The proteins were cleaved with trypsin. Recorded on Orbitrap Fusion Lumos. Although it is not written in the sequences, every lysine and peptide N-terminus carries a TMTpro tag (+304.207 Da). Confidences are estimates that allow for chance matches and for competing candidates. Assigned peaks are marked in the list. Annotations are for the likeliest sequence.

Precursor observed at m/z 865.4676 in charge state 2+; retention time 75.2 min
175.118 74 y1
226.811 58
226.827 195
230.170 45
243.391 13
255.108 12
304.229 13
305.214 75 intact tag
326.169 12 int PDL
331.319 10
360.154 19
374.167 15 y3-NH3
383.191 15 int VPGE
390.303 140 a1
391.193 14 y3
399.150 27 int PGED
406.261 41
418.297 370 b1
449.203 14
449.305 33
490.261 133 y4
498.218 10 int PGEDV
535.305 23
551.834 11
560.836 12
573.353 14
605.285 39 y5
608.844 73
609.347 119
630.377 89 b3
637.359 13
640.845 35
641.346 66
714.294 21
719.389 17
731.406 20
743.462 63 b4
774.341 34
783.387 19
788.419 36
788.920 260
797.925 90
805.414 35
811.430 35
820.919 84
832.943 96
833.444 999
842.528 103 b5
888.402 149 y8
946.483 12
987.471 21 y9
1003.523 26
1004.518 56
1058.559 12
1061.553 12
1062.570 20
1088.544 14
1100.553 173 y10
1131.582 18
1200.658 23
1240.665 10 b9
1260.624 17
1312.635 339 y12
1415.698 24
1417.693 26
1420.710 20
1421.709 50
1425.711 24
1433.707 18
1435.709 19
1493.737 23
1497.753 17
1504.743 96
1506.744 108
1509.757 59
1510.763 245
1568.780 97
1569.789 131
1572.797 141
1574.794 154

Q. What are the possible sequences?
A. {"LPDLVPGEDVTDR": "almost certain, 99%"}

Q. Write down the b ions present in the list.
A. b1, b3, b4, b5 and b9.

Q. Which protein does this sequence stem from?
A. Pyruvate dehydrogenase E1 component (ace, Q6MQR6), residues 538 to 550.

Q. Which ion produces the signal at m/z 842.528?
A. That peak, m/z 842.528, is b5: the first 5 residues (LPDLV), charge 1+.

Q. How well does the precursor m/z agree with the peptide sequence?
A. The error is -0.7 ppm, given a calculated m/z of 865.4682.